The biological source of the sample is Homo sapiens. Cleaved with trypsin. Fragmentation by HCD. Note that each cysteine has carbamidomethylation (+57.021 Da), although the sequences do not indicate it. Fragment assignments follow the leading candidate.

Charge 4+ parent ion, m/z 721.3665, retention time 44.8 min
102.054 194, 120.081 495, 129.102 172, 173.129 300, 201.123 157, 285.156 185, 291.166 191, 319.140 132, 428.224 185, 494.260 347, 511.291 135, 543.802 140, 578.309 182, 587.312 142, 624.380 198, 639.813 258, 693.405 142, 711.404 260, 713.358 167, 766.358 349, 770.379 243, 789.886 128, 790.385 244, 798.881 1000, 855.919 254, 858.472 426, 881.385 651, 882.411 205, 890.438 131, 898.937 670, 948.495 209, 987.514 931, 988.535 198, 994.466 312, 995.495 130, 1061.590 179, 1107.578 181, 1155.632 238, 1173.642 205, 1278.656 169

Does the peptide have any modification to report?
No.

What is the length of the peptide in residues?
28 residues in total.

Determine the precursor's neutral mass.
2881.437 Da [(m/z − 1.00728) × 4].

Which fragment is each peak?
291.166 -> y3 +GSK | 428.224 -> y4 +H | 766.358 -> y8 | 881.385 -> y9 +D | 994.466 -> y10 +I | 639.813 -> y13²⁺ +GNL | 798.881 -> y16²⁺ +GNF | 898.937 -> y18²⁺ +SI | 511.291 -> b5 | 711.404 -> b7 +IS | 858.472 -> b8 +F | 987.514 -> b9 +E | 494.260 -> b9²⁺ | 587.312 -> b11²⁺ +VS | 129.102 -> y1-H2O | 578.309 -> b11-H2O²⁺ | 173.129 -> internal IS-CO | 201.123 -> internal IS | 285.156 -> internal IGN | 319.140 -> internal GNF | 102.054 -> immonium E | 120.081 -> immonium F

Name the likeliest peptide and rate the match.
  IGDKPISFEVSIGNFGNLIDGGSHHGSK	99%

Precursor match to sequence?
A theoretical m/z of 721.3662 puts the error at +0.4 ppm.

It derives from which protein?
Fer-1-like protein 6 (FER1L6, Q2WGJ9), residues 495 to 522.

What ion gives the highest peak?
m/z 798.881 = y16²⁺; the last 16 residues (GNFGNLIDGGSHHGSK), charge 2+.

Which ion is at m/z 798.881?
The ion at m/z 798.881 is y16²⁺, corresponding to the last 16 residues (GNFGNLIDGGSHHGSK), charge 2+.